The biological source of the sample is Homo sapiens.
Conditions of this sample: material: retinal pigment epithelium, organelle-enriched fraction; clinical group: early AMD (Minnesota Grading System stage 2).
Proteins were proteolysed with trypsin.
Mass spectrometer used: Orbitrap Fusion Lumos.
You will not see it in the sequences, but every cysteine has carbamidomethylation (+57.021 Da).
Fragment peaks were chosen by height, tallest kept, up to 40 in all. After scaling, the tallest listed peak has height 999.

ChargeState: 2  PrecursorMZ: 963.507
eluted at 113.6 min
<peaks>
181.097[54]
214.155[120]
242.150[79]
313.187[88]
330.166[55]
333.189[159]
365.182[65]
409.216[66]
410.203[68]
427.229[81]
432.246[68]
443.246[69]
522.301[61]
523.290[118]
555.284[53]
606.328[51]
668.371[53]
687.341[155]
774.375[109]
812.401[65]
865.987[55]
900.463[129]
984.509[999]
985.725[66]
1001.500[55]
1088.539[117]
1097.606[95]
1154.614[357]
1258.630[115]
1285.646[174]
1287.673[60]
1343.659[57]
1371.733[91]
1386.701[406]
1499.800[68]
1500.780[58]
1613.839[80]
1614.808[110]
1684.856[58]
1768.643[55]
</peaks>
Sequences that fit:
1. QLANITMGLPLSPAADSAR - confident, 99%
PTMs: none | Chemical formula: C82H140N24O27S | Theoretical neutral mass: 1925.0040 Da | Bond coverage: 11 of 18 | Taxon: Homo sapiens | Residues whose order the peaks leave open: Q1-L2, P10-L11, P13-D16, S17-R19
Fragment ions: 214.16 [a2], 242.15 [b2], 313.19 [b3], 333.19 [y3], 409.22 [b4-H2O], 410.20 [b4-NH3], 427.23 [b4], 522.30 [b5-H2O], 523.29 [b5-NH3], 687.34 [y7], 774.38 [y8], 812.40 [b8-NH3], 984.51 [y10], 1097.61 [y11], 1154.61 [y12], 1285.65 [y13], 1386.70 [y14], 1499.80 [y15], 1613.84 [y16], 1684.86 [y17]